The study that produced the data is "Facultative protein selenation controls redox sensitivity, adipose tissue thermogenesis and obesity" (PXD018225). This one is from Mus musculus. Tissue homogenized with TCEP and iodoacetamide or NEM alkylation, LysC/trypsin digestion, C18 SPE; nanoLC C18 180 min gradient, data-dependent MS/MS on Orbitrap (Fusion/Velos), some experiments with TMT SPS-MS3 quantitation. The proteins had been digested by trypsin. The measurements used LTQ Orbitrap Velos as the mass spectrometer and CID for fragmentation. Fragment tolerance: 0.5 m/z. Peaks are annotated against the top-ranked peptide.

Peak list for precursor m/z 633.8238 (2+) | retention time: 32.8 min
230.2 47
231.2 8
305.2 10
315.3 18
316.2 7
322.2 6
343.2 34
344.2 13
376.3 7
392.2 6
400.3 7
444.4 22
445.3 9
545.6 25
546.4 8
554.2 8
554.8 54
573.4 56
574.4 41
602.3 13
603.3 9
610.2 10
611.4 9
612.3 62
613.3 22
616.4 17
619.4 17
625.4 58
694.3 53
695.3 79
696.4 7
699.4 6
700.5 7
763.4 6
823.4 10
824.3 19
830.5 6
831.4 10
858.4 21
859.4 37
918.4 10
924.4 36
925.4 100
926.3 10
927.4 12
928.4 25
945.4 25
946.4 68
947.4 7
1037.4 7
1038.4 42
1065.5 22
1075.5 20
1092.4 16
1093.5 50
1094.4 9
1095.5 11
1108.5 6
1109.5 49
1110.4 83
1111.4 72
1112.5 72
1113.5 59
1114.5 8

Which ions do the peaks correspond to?
305.2 (y2-NH3) | 315.3 (a1) | 322.2 (y2) | 343.2 (b1) | 392.2 (y3-NH3) | 444.4 (b2) | 445.3 (b2 isotope) | 573.4 (b3) | 602.3 (a4) | 612.3 (b4-H2O) | 613.3 (b4-H2O isotope) | 694.3 (y5) | 823.4 (y6) | 830.5 (a5) | 858.4 (b5) | 924.4 (y7) | 927.4 (b6-H2O) | 945.4 (b6) | 1092.4 (b7)

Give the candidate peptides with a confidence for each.
(+229.16)-LTEGC(+125.05)SFR, 99%

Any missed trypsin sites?
No missed sites.

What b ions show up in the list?
b1, b2, b3, b5, b6 and b7.

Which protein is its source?
Small ribosomal subunit protein eS27 (Rps27, Q6ZWU9), residues 73 to 80 (shared; other genes: 1).